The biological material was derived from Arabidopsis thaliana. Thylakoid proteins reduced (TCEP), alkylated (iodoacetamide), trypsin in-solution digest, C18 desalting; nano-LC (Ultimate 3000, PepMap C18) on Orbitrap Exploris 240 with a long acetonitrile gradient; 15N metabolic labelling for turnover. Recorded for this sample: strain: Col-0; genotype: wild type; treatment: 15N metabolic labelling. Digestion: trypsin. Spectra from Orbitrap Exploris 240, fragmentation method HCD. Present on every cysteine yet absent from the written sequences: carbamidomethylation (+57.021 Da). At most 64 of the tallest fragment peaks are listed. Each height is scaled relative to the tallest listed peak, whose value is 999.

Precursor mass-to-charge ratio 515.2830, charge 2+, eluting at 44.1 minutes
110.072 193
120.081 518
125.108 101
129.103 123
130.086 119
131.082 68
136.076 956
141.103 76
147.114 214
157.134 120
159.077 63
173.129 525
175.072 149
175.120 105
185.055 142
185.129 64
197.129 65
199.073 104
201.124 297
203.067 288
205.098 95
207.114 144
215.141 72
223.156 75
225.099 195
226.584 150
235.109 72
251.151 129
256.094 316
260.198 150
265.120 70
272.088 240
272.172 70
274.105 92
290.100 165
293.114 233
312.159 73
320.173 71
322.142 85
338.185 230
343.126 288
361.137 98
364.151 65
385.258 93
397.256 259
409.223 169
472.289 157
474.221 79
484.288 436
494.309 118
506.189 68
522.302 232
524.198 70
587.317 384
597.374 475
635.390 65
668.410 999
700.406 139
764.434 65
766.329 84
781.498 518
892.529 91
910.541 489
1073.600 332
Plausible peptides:
- ESLIDSLPR	90%
Modified residues: none
Monoisotopic mass: 1028.5502 Da
Precursor mass error: +1.2 ppm
Explained intensity: 9%
Backbone bonds with an ion: 6 of 8
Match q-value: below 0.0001
Residues whose order the peaks leave open: E1-L3
Assignments:
110.072 193 ?
120.081 518 ?
125.108 101 ?
129.103 123 ?
130.086 119 ?
131.082 68 ?
136.076 956 ?
141.103 76 ?
147.114 214 ?
157.134 120 ?
159.077 63 ?
173.129 525 ?
175.072 149 ?
175.120 105 y1+
185.055 142 ?
185.129 64 ?
197.129 65 ?
199.073 104 b2-H2O+
201.124 297 ?
203.067 288 ?
205.098 95 ?
207.114 144 ?
215.141 72 ?
223.156 75 ?
225.099 195 ?
226.584 150 ?
235.109 72 ?
251.151 129 ?
256.094 316 ?
260.198 150 ?
265.120 70 ?
272.088 240 ?
272.172 70 y2+
274.105 92 ?
290.100 165 ?
293.114 233 ?
312.159 73 b3-H2O+
320.173 71 ?
322.142 85 ?
338.185 230 ?
343.126 288 ?
361.137 98 ?
364.151 65 ?
385.258 93 y3+
397.256 259 ?
409.223 169 ?
472.289 157 y4+
474.221 79 ?
484.288 436 ?
494.309 118 ?
506.189 68 ?
522.302 232 ?
524.198 70 ?
587.317 384 y5+
597.374 475 ?
635.390 65 ?
668.410 999 ?
700.406 139 y6+
764.434 65 ?
766.329 84 ?
781.498 518 ?
892.529 91 ?
910.541 489 ?
1073.600 332 ?
Probably co-isolated: LSDSAYEIALSHIK (3+), giving 147.114 y1+, 201.124 b2+, 260.198 y2+, 397.256 y3+, 474.221 b5+, 484.288 y4+, 597.374 y5+, 668.410 y6+, 766.329 b7+, 781.498 y7+, 910.541 y8+, 1073.600 y9+